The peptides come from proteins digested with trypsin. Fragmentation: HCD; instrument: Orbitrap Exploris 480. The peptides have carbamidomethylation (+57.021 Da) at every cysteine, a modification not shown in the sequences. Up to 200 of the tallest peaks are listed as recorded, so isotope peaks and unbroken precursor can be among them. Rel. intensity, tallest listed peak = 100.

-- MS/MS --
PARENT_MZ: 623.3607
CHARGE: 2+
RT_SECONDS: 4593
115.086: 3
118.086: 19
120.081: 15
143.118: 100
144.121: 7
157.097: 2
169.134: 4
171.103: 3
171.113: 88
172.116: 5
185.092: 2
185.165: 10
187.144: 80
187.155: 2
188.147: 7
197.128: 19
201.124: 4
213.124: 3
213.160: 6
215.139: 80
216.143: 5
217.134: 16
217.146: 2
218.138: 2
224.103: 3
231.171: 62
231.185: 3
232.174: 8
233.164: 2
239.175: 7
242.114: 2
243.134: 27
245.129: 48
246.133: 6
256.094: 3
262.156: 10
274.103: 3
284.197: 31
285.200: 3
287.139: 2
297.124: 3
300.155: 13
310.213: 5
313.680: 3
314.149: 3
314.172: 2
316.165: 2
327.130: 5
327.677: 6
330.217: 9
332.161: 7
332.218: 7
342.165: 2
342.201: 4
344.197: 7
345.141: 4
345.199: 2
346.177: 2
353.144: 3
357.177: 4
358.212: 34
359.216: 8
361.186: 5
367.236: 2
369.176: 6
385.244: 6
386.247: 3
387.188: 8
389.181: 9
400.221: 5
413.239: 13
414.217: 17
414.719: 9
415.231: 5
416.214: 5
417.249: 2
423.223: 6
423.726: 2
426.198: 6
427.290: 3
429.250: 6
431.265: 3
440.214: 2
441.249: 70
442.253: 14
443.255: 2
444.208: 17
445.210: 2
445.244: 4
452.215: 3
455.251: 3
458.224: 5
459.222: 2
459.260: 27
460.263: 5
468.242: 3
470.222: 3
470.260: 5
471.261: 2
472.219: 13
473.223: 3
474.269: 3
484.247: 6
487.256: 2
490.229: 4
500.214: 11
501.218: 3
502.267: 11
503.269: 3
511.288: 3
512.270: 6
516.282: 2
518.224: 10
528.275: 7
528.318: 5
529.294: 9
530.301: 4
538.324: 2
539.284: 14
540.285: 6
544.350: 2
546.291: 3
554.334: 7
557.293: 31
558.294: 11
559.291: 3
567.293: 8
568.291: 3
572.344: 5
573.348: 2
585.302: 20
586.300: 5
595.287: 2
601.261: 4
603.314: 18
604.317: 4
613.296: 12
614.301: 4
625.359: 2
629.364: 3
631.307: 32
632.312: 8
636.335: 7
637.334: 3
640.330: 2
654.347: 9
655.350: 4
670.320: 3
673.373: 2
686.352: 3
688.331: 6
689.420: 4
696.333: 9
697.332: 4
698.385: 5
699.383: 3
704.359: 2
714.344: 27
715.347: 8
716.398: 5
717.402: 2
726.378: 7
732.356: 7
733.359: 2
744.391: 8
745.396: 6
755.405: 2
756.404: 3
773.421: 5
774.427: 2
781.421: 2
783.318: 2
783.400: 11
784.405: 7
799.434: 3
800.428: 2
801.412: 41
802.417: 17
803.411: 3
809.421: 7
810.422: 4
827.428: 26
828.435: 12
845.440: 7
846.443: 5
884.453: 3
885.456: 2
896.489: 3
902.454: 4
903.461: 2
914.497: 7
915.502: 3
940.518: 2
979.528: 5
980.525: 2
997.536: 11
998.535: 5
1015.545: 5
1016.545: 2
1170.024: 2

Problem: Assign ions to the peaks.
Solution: y1 (118.086), y2 (231.171), y3 (332.218), y6 (689.420), b2 (171.113), b3 (284.197), b4 (413.239), b5 (470.260), b6 (557.293), b7 (654.347), b8 (801.412), b9 (914.497), b10 (1015.545), y2-H2O (213.160), y4-H2O (427.290), b6-H2O (539.284), b7-H2O (636.335), b8-H2O (783.400), b9-H2O (896.489), b10-H2O (997.536), a2 (143.118), a4 (385.244), a6 (529.294), a8 (773.421), internal-GSP-H2O (224.103), internal-GSP (242.114), internal-EGS-H2O (256.094), internal-EGS (274.103), internal-IEG (300.155), internal-SPF-H2O (314.149), internal-SPF (332.161), internal-VIE (342.201), internal-PFI (358.212), internal-IEGS (387.188), internal-GSPF (389.181), internal-SPFI (445.244), internal-PFIT (459.260), internal-PFITL (572.344), immonium F (120.081), a2 13C (144.121), b2 13C (172.116), y2 13C (232.174), b3 13C (285.200), internal-PFI 13C (359.216), a4 13C (386.247), internal-PFIT 13C (460.263), b5 13C (471.261), a6 13C (530.301), b6-H2O 13C (540.285), b6 13C (558.294), internal-PFITL 13C (573.348), b7-H2O 13C (637.334), b7 13C (655.350), a8 13C (774.427), b8-H2O 13C (784.405), b8 13C (802.417), b9 13C (915.502), b10-H2O 13C (998.535), b10 13C (1016.545)

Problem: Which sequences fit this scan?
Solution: AVIEGSPFITLV, 99%